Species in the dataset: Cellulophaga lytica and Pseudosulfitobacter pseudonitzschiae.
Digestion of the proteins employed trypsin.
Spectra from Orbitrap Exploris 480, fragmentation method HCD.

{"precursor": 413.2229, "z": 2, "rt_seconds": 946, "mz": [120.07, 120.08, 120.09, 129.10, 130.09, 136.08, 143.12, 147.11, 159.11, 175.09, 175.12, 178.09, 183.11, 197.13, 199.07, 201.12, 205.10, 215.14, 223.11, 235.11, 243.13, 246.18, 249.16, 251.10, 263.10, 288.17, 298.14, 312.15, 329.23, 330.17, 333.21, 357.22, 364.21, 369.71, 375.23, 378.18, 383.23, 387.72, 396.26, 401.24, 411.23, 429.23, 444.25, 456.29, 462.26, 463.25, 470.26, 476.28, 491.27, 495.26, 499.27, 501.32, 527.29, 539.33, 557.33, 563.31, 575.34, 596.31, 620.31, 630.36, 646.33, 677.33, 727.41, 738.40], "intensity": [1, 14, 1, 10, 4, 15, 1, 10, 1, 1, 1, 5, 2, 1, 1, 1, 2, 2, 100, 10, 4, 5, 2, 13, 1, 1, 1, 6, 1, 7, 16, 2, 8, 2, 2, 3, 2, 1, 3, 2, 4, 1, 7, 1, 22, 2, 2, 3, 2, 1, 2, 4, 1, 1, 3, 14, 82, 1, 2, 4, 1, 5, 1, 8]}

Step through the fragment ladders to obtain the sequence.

The 2+ precursor ion, m/z 413.2229, has neutral mass 824.431 Da.

The y-ion series, read from the C-terminus, with a start of 19.018 (water plus a proton):
y1 147.11: +128.09 = K
y2 246.18: +99.07 = V
y3 333.21: +87.03 = S
y4 462.26: +129.05 = E
y5 575.34: +113.08 = L/I
y6 738.40: +163.06 = Y
Delta mass, final y ion to intact peptide (MH+): 87.04 = S

Record: peptide SYIESVK, matched; mass 824.428 Da, calculated. The mass differences alone cannot distinguish L from I.

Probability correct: 0.99
Annotated peaks: {"y1": 147.11, "y2": 246.18, "y3": 333.21, "y4": 462.26, "y5": 575.34, "y5(2+)": 288.17, "y6": 738.40, "y6(2+)": 369.71, "b2": 251.10, "y1-18": 129.10, "y1-17": 130.09, "y4-18": 444.25, "y5-18": 557.33, "a2": 223.11, "internal IE-28": 215.14, "internal IE": 243.13, "internal IES-18": 312.15, "internal IES": 330.17, "internal IESV": 429.23, "imm. Y": 136.08}